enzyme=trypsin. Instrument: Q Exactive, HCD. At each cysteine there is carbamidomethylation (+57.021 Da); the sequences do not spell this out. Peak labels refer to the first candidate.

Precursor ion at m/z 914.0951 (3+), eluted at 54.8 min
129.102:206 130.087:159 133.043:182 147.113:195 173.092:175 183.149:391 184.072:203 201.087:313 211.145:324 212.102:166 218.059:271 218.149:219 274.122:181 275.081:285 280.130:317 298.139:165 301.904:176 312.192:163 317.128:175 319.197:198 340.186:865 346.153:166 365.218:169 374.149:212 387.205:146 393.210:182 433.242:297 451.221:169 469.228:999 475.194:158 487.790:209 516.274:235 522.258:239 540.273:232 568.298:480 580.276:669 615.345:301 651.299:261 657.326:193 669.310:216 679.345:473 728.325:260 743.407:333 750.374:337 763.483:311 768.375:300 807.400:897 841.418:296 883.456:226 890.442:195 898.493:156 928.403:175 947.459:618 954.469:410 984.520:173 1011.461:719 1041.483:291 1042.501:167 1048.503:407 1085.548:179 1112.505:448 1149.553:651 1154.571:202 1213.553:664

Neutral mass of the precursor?
The neutral mass is 2739.263 Da, from (m/z − 1.00728) × 3.

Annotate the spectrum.
| m/z | ion |
|---|---|
| 147.11 | y1 |
| 218.15 | y2 |
| 319.20 | y3 |
| 433.24 | y4 |
| 580.28 | y5 |
| 679.35 | y6 |
| 750.37 | y7 |
| 807.40 | y8 |
| 1011.46 | y10 |
| 1112.51 | y11 |
| 1213.55 | y12 |
| 201.09 | b2 |
| 298.14 | b3 |
| 540.27 | b5 |
| 669.31 | b6 |
| 768.38 | b7 |
| 928.40 | b8 |
| 1041.48 | b9 |
| 1154.57 | b10 |
| 129.10 | y1-H2O |
| 130.09 | y1-NH3 |
| 516.27 | y5-CH4SO |
| 615.35 | y6-CH4SO |
| 743.41 | y8-CH4SO |
| 890.44 | y9-CH4SO |
| 947.46 | y10-CH4SO |
| 1048.50 | y11-CH4SO |
| 1149.55 | y12-CH4SO |
| 280.13 | b3-H2O |
| 393.21 | b4-H2O |
| 522.26 | b5-H2O |
| 651.30 | b6-H2O |
| 173.09 | a2 |
| 183.15 | int(PL-CO) |
| 211.15 | int(PL) |
| 218.06 | int(GC) |
| 274.12 | int(CL) |
| 275.08 | int(GCG) |
| 317.13 | int(CGV) |
| 340.19 | int(PLE) |
| 374.15 | int(GCGV) |
| 387.21 | int(CLL) |
| 469.23 | int(PLEE) |
| 568.30 | int(PLEEV) |
| 728.33 | int(PLEEVC) |
| 133.04 | C(cam) immonium |

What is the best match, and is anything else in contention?
EAPLEEVCLLGCGVTTGM[+15.9949]GAVM[+15.9949]NTAK (confidence 99%)

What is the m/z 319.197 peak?
Assignment for m/z 319.197: y3, i.e. the last 3 residues (TAK), charge 1+.